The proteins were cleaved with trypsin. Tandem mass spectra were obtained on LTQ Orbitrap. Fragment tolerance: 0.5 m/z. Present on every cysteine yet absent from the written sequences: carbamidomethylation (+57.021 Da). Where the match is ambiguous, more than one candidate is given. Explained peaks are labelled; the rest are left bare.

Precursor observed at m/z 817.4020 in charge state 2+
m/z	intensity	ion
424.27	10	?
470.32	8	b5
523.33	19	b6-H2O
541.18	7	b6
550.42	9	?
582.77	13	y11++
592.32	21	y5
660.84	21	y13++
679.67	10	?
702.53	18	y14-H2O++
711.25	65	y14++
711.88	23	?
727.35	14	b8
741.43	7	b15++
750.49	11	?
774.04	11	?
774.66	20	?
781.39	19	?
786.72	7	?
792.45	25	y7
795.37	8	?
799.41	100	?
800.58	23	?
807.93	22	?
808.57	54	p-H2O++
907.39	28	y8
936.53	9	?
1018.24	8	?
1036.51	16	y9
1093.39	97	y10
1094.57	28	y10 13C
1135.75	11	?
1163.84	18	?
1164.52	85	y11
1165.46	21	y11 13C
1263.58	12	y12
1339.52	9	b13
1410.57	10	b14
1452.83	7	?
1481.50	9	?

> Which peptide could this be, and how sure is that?
1. VLTGVAGEDAECHAAK[Label:13C(6)]	high, 99%

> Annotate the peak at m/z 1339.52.
The ion b13 accounts for m/z 1339.52: the first 13 residues (VLTGVAGEDAECH), charge 1+.

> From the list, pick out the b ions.
b5, b6, b8, b13, b14 and b15.